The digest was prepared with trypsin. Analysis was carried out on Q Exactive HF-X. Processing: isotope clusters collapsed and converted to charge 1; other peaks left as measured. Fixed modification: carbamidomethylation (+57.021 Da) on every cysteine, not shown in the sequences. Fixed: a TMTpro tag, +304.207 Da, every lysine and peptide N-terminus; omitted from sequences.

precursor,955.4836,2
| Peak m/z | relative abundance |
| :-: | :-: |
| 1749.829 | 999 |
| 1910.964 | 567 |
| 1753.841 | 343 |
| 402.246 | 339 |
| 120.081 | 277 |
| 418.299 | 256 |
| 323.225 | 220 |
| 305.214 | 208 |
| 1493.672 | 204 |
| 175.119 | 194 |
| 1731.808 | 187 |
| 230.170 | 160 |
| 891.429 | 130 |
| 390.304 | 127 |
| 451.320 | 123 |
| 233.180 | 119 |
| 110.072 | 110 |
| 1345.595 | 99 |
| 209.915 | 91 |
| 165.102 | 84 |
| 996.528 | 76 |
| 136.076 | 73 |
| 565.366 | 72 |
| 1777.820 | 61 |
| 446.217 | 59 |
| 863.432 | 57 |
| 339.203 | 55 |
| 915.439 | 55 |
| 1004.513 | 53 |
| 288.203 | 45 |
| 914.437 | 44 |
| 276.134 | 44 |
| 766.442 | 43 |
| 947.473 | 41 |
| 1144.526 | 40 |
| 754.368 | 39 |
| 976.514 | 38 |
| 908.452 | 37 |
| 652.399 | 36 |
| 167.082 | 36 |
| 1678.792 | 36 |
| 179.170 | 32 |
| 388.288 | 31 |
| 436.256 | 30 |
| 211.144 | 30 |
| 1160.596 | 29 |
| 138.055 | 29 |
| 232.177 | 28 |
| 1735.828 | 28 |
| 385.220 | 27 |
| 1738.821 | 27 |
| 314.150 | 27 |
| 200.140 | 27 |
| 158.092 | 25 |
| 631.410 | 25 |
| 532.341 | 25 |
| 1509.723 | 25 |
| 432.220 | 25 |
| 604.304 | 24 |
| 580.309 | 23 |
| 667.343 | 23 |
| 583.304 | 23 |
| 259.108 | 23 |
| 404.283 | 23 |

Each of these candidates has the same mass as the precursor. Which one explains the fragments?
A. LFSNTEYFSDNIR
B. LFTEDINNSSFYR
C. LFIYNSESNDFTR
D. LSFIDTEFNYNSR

A, namely LFSNTEYFSDNIR. Per candidate, the matched b and y ions number 12 for A, 5 for B, 5 for C and 4 for D.

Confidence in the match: high
Labelled peaks: 120.08 (Imm-F) | 136.08 (Imm-Y) | 158.09 (y1-NH3) | 175.12 (y1) | 288.20 (y2) | 305.21 (tag ion) | 385.22 (y3-NH3) | 390.30 (a1) | 402.25 (y3) | 418.30 (b1) | 565.37 (b2) | 604.30 (y5) | 652.40 (b3) | 766.44 (b4) | 914.44 (y7) | 996.53 (b6) | 1144.53 (y9) | 1345.60 (y11)